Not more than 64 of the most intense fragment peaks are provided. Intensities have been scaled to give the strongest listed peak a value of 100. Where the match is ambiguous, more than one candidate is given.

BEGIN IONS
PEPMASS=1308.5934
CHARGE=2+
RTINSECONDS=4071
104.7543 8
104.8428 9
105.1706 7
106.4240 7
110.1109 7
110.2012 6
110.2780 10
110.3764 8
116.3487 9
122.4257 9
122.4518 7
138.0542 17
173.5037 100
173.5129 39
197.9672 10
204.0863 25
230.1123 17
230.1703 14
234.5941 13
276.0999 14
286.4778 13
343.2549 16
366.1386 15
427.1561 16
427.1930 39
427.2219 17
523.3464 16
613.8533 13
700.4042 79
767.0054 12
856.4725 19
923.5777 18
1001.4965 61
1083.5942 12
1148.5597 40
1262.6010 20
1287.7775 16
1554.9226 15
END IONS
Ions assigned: 700.40 (b4+) | 1001.50 (b7+) | 1148.56 (b8+) | 1262.60 (b9+) | 230.11 (y2-H2O+) | 343.25 (b1+) | 230.17 (tag ion)
Peptide: (+229.16)-LLEDGEDFNLGDALDSSNSM(+15.99)QT
How sure: low

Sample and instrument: This one is from Homo sapiens. Sample details: material: pituitary tumour tissue; clinical group: non-functioning pituitary tumour; extract: TiO2 phosphopeptide enrichment; tmt channels: non-invasive/non-recurrent (126), invasive (127, 129), recurrent (130); fraction: bRPLC fraction 10. Digest: trypsin. Instrument: LTQ Orbitrap, HCD.